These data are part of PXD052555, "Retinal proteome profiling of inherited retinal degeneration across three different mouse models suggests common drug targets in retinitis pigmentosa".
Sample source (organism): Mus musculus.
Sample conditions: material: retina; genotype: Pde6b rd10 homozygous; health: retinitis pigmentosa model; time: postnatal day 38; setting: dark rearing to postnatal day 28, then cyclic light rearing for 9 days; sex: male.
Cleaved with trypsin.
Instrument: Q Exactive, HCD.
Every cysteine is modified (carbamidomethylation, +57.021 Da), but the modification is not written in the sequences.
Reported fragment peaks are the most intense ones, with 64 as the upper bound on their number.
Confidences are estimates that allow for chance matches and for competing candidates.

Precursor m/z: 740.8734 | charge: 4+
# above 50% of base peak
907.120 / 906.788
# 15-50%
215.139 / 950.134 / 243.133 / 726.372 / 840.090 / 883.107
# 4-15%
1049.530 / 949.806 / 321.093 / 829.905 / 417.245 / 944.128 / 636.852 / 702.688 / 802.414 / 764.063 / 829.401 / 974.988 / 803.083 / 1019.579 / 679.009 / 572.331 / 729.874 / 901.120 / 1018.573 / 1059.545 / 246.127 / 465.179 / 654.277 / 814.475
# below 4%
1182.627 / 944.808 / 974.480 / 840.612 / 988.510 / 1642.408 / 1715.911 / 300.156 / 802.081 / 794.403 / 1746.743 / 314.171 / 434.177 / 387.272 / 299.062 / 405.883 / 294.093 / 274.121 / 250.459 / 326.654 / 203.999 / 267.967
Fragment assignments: {"y3": 417.245, "y10²⁺": 572.331, "y11²⁺": 636.852, "y13²⁺": 729.874, "y14²⁺": 794.403, "y17³⁺": 679.009, "y18³⁺": 702.688, "y19³⁺": 726.372, "y20³⁺": 764.063, "y21³⁺": 802.081, "y22³⁺": 840.090, "y23³⁺": 883.107, "y24³⁺": 906.788, "y25³⁺": 949.806, "b2": 243.133, "b3": 314.171, "b6-NH3": 654.277, "a2": 215.139, "y21³⁺ 13C": 802.414, "y24³⁺ 13C": 907.120, "y25³⁺ 13C": 950.134}
Candidate peptides:
1. LEAENNLAAYRQEADEATLARVDLER (confidence 99%)
Precursor error: +0.3 ppm
Bond coverage: 14 of 25
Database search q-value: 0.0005
Protein match: Glial fibrillary acidic protein (Gfap, P03995)
Organism: Mus musculus
Observed mass: 2959.464 Da
Order taken from the database: Y10-Q12, A14-D15, A17-D23, L24-R26